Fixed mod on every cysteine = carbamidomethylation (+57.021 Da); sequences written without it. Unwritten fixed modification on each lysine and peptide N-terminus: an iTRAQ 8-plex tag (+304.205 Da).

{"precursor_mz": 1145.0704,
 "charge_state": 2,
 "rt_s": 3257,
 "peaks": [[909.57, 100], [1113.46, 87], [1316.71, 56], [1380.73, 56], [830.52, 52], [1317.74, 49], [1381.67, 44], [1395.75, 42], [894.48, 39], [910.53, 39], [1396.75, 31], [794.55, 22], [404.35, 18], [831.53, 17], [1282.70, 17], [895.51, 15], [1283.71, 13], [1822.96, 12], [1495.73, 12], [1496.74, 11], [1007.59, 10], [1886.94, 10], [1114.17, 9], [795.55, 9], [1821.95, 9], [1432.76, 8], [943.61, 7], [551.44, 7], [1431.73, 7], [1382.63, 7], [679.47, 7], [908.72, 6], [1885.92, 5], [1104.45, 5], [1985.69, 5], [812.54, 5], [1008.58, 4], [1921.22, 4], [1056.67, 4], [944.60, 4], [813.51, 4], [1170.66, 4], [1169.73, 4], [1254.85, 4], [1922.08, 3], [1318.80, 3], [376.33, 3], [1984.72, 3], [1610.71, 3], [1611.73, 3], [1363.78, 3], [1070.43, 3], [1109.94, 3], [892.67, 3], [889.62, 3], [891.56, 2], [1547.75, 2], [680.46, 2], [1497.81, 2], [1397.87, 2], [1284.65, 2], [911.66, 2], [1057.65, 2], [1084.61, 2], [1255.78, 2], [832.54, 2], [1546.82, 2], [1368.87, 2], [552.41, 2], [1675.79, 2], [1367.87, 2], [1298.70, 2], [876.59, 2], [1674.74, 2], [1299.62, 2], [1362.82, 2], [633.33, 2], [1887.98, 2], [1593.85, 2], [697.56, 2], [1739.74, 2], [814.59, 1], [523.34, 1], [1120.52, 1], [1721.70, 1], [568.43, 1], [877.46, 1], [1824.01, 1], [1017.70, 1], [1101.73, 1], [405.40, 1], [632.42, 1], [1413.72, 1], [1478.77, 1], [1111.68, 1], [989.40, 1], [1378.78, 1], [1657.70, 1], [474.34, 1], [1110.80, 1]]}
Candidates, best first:
* VFQDDPYLIPTSAM[Oxidation]ESR, probability 0.70
* VFQDDPYLIP[Oxidation]TSAMESR, probability 0.25
Observed mass: 2288.126 Da
Annotation under the best match: 376.33 = a1 | 404.35 = b1 | 405.40 = b1 isotope | 551.44 = b2 | 552.41 = b2 isotope | 679.47 = b3 | 680.46 = b3 isotope | 794.55 = b4 | 795.55 = b4 isotope | 891.56 = b5-H2O | 894.48 = y8 | 895.51 = y8 isotope | 909.57 = b5 | 910.53 = b5 isotope | 943.61 = y16++ | 1007.59 = y9 | 1008.58 = y9 isotope | 1169.73 = b7 | 1282.70 = b8 | 1283.71 = y11 | 1284.65 = y11 isotope | 1363.78 = y12-NH3 | 1380.73 = y12 | 1381.67 = y12 isotope | 1395.75 = b9 | 1396.75 = b9 isotope | 1495.73 = y13 | 1496.74 = y13 isotope | 1610.71 = y14 | 1611.73 = y14 isotope | 1885.92 = y16

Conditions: Sample origin: Rattus rattus. Conditions of this sample: material: INS-1E insulinoma cells; strain: INS-1E. Proteins were proteolysed with trypsin. Note that the data were acquired on LTQ Orbitrap Velos with CID fragmentation. Fragment masses are of low resolution, good to about 0.5 m/z.